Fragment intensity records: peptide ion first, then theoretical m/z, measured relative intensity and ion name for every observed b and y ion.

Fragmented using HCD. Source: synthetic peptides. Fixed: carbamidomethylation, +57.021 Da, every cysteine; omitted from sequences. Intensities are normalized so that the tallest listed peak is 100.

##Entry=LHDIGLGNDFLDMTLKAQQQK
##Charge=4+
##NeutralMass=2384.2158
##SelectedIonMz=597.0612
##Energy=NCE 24
peak_mz	Abundance	annotation
147.113	1	y1
251.150	4	b2
275.171	1	y2
325.187	1	b6++
353.698	2	b7++
365.714	1	y6++
366.177	4	b3
403.230	1	y3
410.719	2	b8++
422.256	1	y7++
435.239	1	y11+++
468.233	14	b9++
472.780	6	y8++
479.261	5	b4
484.262	4	y12+++
522.605	1	y13+++
531.289	2	y4
536.283	26	b5
538.300	14	y9++
541.767	2	b10++
560.619	2	y14+++
579.626	1	y15+++
595.814	77	y10++
598.309	1	b11++
602.326	5	y5
617.321	1	y16+++
649.367	30	b6
652.356	100	y11++
655.822	1	b12++
706.388	16	b7
725.890	48	y12++
730.421	3	y6
758.051	1	y20+++
783.403	33	y13++
820.431	4	b8
840.425	11	y14++
843.505	2	y7
868.935	13	y15++
935.458	16	b9
944.552	2	y8
953.988	1	y17++
1075.593	1	y9
1082.526	4	b10
1190.620	1	y10
//

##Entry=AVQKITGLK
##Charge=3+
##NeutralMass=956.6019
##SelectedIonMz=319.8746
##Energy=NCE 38
peak_mz	Abundance	annotation
147.113	100	y1
171.113	19	b2
260.197	23	y2
317.218	45	y3
418.266	52	y4
531.350	25	y5
659.445	7	y6
//

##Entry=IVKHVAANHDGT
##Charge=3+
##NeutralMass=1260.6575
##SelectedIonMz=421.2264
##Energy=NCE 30
peak_mz	Abundance	annotation
120.066	16	y1
177.087	6	y2
213.160	19	b2
239.660	8	b4++
289.195	5	b5++
324.713	6	b6++
341.255	5	b3
417.253	2	b8++
429.173	29	y4
461.212	100	y9++
478.314	24	b4
485.783	5	b9++
525.260	46	y10++
543.216	16	y5
543.296	5	b10++
571.807	4	b11++
574.794	59	y11++
577.382	7	b5
614.253	30	y6
685.290	74	y7
784.358	39	y8
833.499	3	b8
921.417	25	y9
//

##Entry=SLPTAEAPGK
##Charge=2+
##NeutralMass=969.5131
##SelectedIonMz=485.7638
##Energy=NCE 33
peak_mz	Abundance	annotation
147.113	6	y1
201.123	11	b2
204.134	5	y2
286.656	1	y6++
298.176	1	b3
301.187	59	y3
337.179	1	y7++
372.224	20	y4
385.706	100	y8++
501.267	9	y5
572.304	38	y6
673.352	48	y7
770.404	33	y8
//

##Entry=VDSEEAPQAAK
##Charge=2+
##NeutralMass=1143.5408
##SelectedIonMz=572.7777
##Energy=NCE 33
peak_mz	Abundance	annotation
147.113	13	y1
215.103	68	b2
218.150	10	y2
257.653	4	y5++
289.187	17	y3
302.135	15	b3
417.246	3	y4
431.177	4	b4
514.298	100	y5
585.336	64	y6
714.378	69	y7
843.421	23	y8
930.453	83	y9
1045.480	56	y10
//

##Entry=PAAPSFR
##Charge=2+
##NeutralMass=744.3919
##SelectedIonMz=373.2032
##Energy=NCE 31
peak_mz	Abundance	annotation
169.097	64	b2
175.119	18	y1
240.134	24	b3
253.640	10	y4++
289.158	1	y5++
322.187	3	y2
337.187	1	b4
409.219	6	y3
506.272	77	y4
577.309	72	y5
648.346	100	y6
//

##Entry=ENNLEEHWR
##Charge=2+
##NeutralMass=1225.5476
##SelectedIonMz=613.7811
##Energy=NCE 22
peak_mz	Abundance	annotation
175.119	16	y1
244.093	14	b2
358.136	30	b3
361.198	50	y2
471.220	33	b4
492.238	73	y7++
498.257	49	y3
549.260	41	y8++
600.262	13	b5
627.300	68	y4
756.342	100	y5
866.364	15	b7
869.426	32	y6
983.469	40	y7
1052.443	12	b8
//

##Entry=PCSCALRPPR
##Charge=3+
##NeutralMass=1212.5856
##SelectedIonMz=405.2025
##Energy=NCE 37
peak_mz	Abundance	annotation
175.119	96	y1
258.091	4	b2
272.172	18	y2
355.227	9	y6++
369.224	68	y3
435.242	10	y7++
478.758	54	y8++
558.774	100	y9++
//

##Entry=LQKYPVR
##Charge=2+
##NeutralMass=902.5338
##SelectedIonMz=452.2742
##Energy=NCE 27
peak_mz	Abundance	annotation
175.119	8	y1
242.150	31	b2
274.187	1	y2
331.703	13	y5++
370.245	2	b3
371.240	28	y3
395.732	9	y6++
533.308	9	b4
534.303	50	y4
662.398	100	y5
790.457	5	y6
//

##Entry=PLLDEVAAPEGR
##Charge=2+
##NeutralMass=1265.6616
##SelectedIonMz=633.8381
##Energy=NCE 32
peak_mz	Abundance	annotation
175.119	24	y1
211.144	100	b2
232.140	16	y2
324.228	15	b3
439.255	22	b4
458.236	33	y4
529.273	29	y5
568.298	22	b5
600.310	75	y6
667.366	6	b6
699.378	36	y7
738.403	10	b7
828.421	31	y8
943.448	52	y9
1056.532	61	y10
1169.616	17	y11
//

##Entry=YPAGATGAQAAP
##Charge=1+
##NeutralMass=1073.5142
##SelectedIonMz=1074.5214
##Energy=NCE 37
peak_mz	Abundance	annotation
116.071	20	y1
261.123	100	b2
332.160	50	b3
389.182	71	b4
460.219	50	b5
618.288	30	b7
689.325	44	b8
817.384	40	b9
//

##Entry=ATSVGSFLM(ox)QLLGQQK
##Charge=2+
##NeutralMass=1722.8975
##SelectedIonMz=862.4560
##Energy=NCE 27
peak_mz	Abundance	annotation
147.113	10	y1
173.092	8	b2
260.124	9	b3
275.171	18	y2
359.193	8	b4
403.230	9	y3
416.214	4	b5
460.251	100	y4
573.336	44	y5
611.337	3	y10++
683.363	10	y12++
686.420	17	y6
732.898	15	y13++
776.414	16	y14++
814.478	17	y7
961.514	40	y8
1038.492	4	b10
1074.598	39	y9
1151.577	9	b11
1221.666	22	y10
1264.661	5	b12
1308.698	19	y11
1365.719	56	y12
1464.788	3	y13
//

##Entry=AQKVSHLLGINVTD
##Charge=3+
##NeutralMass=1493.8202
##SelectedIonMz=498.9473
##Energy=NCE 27
peak_mz	Abundance	annotation
134.045	20	y1
200.103	11	b2
235.092	35	y2
326.182	2	b6++
328.198	1	b3
382.724	2	b7++
427.266	2	b4
439.266	7	b8++
467.777	12	b9++
514.298	1	b5
524.319	17	b10++
581.341	100	b11++
630.875	34	b12++
651.357	3	b6
681.399	4	b13++
764.441	3	b7
877.525	3	b8
934.547	3	b9
1047.631	2	b10
1161.674	3	b11
//